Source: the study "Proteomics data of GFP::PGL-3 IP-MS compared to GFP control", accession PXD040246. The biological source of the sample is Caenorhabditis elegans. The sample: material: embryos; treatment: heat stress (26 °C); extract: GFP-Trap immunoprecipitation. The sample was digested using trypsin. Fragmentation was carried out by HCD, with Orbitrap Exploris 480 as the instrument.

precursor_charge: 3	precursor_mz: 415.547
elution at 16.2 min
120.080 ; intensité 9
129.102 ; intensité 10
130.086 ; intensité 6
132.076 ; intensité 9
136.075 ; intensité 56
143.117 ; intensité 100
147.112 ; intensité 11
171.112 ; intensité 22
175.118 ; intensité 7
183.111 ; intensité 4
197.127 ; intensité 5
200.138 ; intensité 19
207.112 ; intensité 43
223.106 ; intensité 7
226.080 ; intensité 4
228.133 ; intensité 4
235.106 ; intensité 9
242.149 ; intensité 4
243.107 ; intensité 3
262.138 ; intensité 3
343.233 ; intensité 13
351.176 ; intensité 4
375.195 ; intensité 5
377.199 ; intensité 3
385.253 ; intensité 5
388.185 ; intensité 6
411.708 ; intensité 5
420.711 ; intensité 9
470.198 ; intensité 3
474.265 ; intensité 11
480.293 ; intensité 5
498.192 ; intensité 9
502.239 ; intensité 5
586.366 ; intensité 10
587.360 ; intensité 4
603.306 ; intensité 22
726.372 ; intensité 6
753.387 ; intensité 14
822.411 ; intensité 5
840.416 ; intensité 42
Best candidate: GIAYSGTDHPVK
Confidence: high
Explained intensity: 71% | Bond coverage: 7 of 11 | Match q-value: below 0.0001 | Taxon: Caenorhabditis elegans | Order not fixed by the main ion series: G1-I2, G6-D8, P10-V11
Fragment ions:
143.117: a2
136.075: imm. Y
207.112: int(AY-28)
840.416: y8
171.112: b2
753.387: y7
343.233: y3
147.112: y1
129.102: y1-18
235.106: int(AY)
420.711: y8^2+
130.086: y1-17
411.708: y8-18^2+
480.293: y4
197.127: int(PV)
822.411: y8-18
502.239: y9^2+
242.149: b3
377.199: y7^2+